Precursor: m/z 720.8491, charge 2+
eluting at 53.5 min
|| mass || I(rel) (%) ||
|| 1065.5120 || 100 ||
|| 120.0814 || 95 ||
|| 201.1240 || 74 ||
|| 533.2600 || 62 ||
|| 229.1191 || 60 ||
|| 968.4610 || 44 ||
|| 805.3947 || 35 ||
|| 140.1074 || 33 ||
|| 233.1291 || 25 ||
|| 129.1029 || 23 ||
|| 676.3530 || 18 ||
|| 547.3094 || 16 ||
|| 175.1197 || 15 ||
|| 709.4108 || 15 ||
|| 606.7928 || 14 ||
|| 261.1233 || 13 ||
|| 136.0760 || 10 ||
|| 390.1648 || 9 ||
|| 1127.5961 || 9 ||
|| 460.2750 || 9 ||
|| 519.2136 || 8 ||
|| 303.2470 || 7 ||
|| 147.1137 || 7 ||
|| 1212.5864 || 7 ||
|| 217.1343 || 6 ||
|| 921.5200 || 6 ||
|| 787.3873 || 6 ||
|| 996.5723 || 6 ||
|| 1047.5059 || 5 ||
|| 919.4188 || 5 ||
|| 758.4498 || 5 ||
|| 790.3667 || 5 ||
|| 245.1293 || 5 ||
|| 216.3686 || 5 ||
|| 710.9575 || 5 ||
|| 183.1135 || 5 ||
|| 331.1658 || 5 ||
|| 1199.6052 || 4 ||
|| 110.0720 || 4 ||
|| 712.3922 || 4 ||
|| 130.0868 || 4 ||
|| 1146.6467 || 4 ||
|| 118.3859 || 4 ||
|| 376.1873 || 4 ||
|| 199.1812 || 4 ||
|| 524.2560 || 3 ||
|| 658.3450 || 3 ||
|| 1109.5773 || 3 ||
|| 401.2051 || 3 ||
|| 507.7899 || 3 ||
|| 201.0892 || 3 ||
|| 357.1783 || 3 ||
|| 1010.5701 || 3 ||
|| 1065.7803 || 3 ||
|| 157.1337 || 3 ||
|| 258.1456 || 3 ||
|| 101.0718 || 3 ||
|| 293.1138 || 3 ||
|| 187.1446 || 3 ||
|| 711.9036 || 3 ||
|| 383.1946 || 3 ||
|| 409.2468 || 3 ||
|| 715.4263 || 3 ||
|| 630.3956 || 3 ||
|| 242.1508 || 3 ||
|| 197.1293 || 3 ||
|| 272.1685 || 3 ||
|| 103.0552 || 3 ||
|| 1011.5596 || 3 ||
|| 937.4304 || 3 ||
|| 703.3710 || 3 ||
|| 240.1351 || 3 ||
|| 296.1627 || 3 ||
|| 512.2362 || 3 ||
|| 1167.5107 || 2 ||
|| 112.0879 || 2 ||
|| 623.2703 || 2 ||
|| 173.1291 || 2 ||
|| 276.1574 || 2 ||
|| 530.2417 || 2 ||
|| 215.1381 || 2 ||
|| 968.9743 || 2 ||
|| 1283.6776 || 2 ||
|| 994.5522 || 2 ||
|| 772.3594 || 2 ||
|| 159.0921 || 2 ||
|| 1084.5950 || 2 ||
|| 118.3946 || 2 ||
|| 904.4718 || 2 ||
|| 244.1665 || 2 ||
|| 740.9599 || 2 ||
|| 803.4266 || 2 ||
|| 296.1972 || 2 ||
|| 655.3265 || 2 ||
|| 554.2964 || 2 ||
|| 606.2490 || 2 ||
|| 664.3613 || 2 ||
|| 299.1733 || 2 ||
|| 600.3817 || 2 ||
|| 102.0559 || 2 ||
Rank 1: DLFPYEESK(+56.03)EK (90%)
Modifications: propionylation on K9
Chemical formula: C66H97N13O23
Monoisotopic mass: 1439.6820 Da
Bond coverage: 9 of 10
Protein: Hepatoma-derived growth factor (HDGF, P51858)
Observed mass: 1439.684 Da
Interpreted peaks: imm. E = 102.0559; imm. F = 120.0814; y1-18 = 129.1029; y1-17 = 130.0868; imm. Y = 136.0760; y1 = 147.1137; a2 = 201.1240; int(FP-28) = 217.1343; b2 = 229.1191; int(PY-28) = 233.1291; int(FP) = 245.1293; y2-18 = 258.1456; int(PY) = 261.1233; y2 = 276.1574; int(YE) = 293.1138; b3 = 376.1873; int(ESK(+56.03)-18) = 383.1946; int(PYE) = 390.1648; int(ESK(+56.03)) = 401.2051; y3 = 460.2750; int(PYEE) = 519.2136; y8-18^2+ = 524.2560; y8^2+ = 533.2600; y4 = 547.3094; y9^2+ = 606.7928; y5-18 = 658.3450; y5 = 676.3530; y6-18 = 787.3873; int(PYEESK(+56.03)) = 790.3667; y6 = 805.3947; y7 = 968.4610; y8-18 = 1047.5059; y8 = 1065.5120; y9 = 1212.5864

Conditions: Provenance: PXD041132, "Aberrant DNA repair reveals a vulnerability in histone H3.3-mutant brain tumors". Organism(s): Homo sapiens. The sample: strain: U2OS; material: cells (histone gel bands from total extract). Digest: trypsin. The fragmentation method was HCD, and the measurements were made on Q Exactive HF.